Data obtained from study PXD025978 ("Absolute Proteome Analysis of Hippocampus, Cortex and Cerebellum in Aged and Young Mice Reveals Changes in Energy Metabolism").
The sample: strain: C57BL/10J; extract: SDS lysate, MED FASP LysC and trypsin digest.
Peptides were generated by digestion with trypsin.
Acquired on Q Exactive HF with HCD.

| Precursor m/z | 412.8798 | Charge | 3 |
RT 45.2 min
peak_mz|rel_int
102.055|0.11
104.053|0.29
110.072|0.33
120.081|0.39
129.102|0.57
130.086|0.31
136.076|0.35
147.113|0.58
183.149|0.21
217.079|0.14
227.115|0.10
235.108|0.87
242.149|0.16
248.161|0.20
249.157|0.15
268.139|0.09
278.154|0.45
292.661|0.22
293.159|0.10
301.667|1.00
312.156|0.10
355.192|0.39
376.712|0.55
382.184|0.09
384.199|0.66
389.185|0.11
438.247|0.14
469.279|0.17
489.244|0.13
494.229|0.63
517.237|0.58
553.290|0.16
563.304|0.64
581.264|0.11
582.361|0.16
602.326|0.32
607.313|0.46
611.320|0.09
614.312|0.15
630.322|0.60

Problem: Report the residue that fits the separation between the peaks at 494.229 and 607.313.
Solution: Between the peaks lies a gap of 113.084, matching leucine or isoleucine (L/I), for which the residue mass is 113.084.

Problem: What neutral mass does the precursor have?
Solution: 1235.618 Da, obtained as 3 × (m/z − 1.00728).

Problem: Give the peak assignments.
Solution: 102.055 -> imm. E; 104.053 -> imm. M; 129.102 -> y1-H2O; 130.086 -> y1-NH3; 147.113 -> y1; 278.154 -> y2; 389.185 -> y3-H2O; 489.244 -> a5; 494.229 -> y4; 517.237 -> b5; 602.326 -> a6; 607.313 -> y5; 630.322 -> b6

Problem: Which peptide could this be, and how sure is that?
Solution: ASRDSILSEMK
Posterior probability: 99%